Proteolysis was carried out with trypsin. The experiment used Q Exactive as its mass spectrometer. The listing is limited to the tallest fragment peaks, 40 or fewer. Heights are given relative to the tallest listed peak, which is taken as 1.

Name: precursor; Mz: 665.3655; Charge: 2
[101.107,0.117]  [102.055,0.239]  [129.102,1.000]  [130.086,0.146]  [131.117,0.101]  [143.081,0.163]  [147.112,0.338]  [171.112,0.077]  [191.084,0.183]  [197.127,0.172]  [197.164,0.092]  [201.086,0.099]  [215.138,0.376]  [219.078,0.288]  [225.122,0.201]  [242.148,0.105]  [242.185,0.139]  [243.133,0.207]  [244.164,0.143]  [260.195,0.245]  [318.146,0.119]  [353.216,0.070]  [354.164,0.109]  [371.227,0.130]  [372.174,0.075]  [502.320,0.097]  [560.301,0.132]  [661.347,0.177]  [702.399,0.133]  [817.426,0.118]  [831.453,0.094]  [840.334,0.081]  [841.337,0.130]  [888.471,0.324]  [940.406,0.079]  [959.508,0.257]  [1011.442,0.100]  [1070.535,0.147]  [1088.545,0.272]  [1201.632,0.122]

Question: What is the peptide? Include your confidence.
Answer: KLEAAN[+0.9840]AELELK
Conf.: 99%
Next best: none

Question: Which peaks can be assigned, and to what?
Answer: a1 at 101.107, imm. E at 102.055, y1-H2O at 129.102, y1-NH3 at 130.086, y1 at 147.112, b2 at 242.185, y2 at 260.195, b3-H2O at 353.216, int. ELE-H2O at 354.164, b3 at 371.227, int. ELE at 372.174, y4 at 502.320, y6 at 702.399, y7 at 817.426, y8 at 888.471, y9 at 959.508, b10 at 1070.535, y10 at 1088.545, y11 at 1201.632

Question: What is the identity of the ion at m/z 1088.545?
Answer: The identity of the m/z 1088.545 peak is y10: the last 10 residues (EAANAELELK), charge 1+.